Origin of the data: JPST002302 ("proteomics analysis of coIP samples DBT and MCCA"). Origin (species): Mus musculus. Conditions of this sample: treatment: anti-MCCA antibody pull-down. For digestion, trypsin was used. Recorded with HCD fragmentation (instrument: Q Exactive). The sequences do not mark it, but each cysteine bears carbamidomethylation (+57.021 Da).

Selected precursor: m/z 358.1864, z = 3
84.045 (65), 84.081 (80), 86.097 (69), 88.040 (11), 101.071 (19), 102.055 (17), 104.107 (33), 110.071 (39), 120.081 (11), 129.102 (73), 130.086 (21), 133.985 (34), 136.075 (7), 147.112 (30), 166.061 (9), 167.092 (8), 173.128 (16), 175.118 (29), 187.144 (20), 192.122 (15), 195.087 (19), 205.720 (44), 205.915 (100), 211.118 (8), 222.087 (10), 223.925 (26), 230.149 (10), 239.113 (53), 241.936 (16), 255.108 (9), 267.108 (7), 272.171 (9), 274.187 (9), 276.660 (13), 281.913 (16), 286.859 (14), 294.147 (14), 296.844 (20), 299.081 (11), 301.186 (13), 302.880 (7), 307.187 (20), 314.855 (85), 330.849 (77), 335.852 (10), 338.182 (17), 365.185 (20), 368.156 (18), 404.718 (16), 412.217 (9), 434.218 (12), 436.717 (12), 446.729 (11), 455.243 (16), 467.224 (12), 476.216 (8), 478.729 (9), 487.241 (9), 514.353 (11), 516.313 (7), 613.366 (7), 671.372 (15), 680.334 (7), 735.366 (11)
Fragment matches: 84.081 Imm-K-NH3, 129.102 y(1)-H2O, 86.097 Imm-L/I, 84.045 Imm-E-H2O, 110.071 Imm-H, 147.112 y(1), 130.086 y(1)-NH3, 365.185 y(3), 101.071 Imm-Q, 102.055 Imm-E, 338.182 b(3), 173.128 a(2), 455.243 y(8)-CH4SO 2+, 404.718 y(7)-CH4SO 2+, 671.372 y(6)-CH4SO, 294.147 y(2), 301.186 y(3)-CH4SO, 467.224 b(4), 436.717 y(7) 2+, 735.366 y(6), 230.149 y(2)-CH4SO, 478.729 y(8)-NH3 2+, 487.241 y(8) 2+, 476.216 y(4)-NH3
Candidate: VTHELQAM[Oxidation]K, confident, 99%
PTMs: oxidation on M8 | Formula: C45H77N13O15S | Error: -0.8 ppm | Intensity explained: 42% | Backbone bonds with an ion: 7 of 8 | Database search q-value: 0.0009 | Protein match: 26S proteasome regulatory subunit 6A (Psmc3, O88685) | Position in protein: 65-73